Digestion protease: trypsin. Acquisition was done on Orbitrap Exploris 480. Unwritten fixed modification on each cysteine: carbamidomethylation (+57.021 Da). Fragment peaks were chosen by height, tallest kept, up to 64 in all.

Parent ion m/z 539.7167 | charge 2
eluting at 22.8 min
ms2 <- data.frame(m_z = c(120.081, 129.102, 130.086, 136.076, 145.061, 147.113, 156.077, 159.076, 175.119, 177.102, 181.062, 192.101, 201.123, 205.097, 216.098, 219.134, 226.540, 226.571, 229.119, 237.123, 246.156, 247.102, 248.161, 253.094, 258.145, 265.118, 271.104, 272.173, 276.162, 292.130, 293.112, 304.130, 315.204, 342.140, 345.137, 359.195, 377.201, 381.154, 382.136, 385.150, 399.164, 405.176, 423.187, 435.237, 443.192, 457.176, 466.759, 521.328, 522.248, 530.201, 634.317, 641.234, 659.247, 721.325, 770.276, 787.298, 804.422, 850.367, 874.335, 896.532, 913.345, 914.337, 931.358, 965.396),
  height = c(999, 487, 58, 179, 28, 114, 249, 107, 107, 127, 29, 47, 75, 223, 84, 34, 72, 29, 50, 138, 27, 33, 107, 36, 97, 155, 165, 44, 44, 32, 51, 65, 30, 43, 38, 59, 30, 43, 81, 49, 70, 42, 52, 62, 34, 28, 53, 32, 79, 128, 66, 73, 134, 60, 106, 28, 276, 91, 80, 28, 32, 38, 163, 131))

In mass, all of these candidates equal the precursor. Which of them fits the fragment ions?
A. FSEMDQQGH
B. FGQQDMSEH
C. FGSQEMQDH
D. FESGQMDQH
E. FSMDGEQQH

Selected: C, FGSQEMQDH. Series b and y, matched ions: 2 for A, 4 for B, 10 for C, 4 for D and 2 for E.

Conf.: high
Ions assigned: {"120.081": "F immonium", "156.077": "y1", "205.097": "b2", "271.104": "y2", "931.358": "y8", "659.247": "y5", "530.201": "y4", "177.102": "a2", "770.276": "y6-NH3", "216.098": "internal SQ", "382.136": "y3-NH3", "874.335": "y7", "641.234": "y5-H2O", "399.164": "y3", "385.150": "y6-H2O²⁺", "381.154": "y3-H2O", "914.337": "y8-NH3", "253.094": "y2-H2O", "913.345": "y8-H2O", "292.130": "b3", "457.176": "y8-H2O²⁺", "787.298": "y6", "145.061": "internal GS"}